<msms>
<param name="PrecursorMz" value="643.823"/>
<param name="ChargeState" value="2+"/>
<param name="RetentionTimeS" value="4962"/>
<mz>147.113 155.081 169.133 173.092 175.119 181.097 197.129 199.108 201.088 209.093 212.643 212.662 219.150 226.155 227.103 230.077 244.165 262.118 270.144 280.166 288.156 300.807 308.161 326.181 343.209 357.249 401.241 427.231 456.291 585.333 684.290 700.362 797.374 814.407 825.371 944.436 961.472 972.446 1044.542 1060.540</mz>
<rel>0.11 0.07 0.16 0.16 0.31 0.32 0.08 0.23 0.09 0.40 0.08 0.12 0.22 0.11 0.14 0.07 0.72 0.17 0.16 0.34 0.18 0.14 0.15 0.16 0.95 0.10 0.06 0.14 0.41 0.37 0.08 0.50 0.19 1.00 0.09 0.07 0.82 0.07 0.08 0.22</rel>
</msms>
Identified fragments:
m/z 175.119: y1 +R
m/z 343.209: y3 +PA
m/z 456.291: y4 +L
m/z 585.333: y5 +E
m/z 700.362: y6 +D
m/z 814.407: y7 +N
m/z 961.472: y8 +F
m/z 1060.540: y9 +V
m/z 227.103: b2 +EP
m/z 944.436: b8
m/z 326.181: y3-17
m/z 797.374: y7-17
m/z 209.093: b2-18
m/z 308.161: b3-18
m/z 684.290: b6-18
m/z 199.108: a2
m/z 169.133: internal PV-28
m/z 197.129: internal PV
m/z 230.077: internal ND
m/z 262.118: internal FN
Ranking:
#1 EPVFNDELPAR - very high
Formula: C57H87N15O19 | Intensity explained: 66% | Cleavages seen: 8 of 10 | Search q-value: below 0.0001 | Residues the ladder does not order: E1-P2, P9-A10

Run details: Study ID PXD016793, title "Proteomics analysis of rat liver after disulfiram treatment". The sample is from Rattus norvegicus. The sample: strain: Sprague-Dawley; material: liver; treatment: disulfiram; dose: 100 mg/kg body weight; medium: standard diet; time: 12 weeks. The protease used was trypsin. Instrument = Q Exactive; fragmentation = HCD.